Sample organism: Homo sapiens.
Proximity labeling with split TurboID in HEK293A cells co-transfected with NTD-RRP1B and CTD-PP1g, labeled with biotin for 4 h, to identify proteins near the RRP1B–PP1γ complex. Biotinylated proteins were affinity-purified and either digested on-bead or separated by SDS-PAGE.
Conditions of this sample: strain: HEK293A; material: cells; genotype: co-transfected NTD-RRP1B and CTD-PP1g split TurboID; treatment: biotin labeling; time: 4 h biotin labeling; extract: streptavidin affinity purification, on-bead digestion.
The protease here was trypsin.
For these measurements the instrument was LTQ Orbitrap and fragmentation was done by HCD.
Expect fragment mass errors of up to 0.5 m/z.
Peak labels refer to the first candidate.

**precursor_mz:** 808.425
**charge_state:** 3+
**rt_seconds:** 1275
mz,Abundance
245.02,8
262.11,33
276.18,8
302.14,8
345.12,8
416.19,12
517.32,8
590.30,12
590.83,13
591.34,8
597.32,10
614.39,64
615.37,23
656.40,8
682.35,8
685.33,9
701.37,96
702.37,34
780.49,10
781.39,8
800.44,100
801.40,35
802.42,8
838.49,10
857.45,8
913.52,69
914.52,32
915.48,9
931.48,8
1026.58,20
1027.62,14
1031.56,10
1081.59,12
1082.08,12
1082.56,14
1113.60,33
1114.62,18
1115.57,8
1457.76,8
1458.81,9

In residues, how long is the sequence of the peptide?
A total of 22 residues.

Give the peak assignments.
y4 (416.19) | y5 (517.32) | y6 (614.39) | y7 (701.37) | y8 (800.44) | y9 (913.52) | y10 (1026.58) | y11 (1113.60) | y14 (1457.76) | y16++ (857.45) | y17++ (931.48) | y19++ (1031.56) | b7 (838.49) | y6-NH3 (597.32) | b2-NH3 (245.02) | b3-H2O (345.12) | b2 or y2 (262.11) | b20++ or y20++ (1081.59) | y6 isotope (615.37) | y7 isotope (702.37) | y8 isotope (801.40) | y9 isotope (914.52) | y10 isotope (1027.62) | y11 isotope (1114.62) | y14 isotope (1458.81)

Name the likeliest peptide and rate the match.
{"NM(+15.99)TAEFKKTDKSILVSPTGPSR": 0.99}

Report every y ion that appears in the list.
y4, y5, y6, y7, y8, y9, y10, y11, y14, y16, y17 and y19.

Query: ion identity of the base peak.
At m/z 800.44 the ion is y8, which denotes the last 8 residues (VSPTGPSR), charge 1+.